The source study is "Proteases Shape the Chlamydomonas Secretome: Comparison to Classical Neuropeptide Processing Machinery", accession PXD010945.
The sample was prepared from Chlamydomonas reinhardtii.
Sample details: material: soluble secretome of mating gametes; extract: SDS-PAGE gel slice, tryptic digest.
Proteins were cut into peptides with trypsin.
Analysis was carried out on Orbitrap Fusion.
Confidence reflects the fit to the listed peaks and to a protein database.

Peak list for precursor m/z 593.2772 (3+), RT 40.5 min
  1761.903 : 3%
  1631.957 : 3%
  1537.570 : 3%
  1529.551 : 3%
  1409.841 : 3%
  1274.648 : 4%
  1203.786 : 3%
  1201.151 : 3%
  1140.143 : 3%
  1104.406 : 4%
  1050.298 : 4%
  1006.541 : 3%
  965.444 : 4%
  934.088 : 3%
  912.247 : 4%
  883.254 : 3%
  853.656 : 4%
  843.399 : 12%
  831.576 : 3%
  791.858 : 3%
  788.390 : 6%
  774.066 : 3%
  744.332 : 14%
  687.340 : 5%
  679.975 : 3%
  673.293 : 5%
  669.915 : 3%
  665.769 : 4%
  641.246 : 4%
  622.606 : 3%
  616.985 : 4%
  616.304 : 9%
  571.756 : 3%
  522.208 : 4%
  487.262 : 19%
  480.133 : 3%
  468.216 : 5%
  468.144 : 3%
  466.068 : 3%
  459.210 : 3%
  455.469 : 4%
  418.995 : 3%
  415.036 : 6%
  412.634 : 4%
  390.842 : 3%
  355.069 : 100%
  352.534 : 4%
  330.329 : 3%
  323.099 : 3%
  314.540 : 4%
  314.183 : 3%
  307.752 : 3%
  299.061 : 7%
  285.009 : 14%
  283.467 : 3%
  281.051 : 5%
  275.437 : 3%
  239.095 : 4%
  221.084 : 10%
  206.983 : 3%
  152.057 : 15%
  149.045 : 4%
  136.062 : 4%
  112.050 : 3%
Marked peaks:
- 487.262: y5
- 616.304: y6 +E
- 687.340: y7 +A
- 788.390: y8 +T
- 468.216: y9(2+) +M[+15.9949]
- 673.293: b6
- 744.332: b7 +A
- 843.399: b8 +V
- 459.210: y9-18(2+)
Proposed sequence: YHGTDVAVM[+15.9949]TAEPAGSR
How sure: fairly high
Mods: oxidation on M9 | Precursor mass error: -0.2 ppm | Measured neutral mass: 1776.810 Da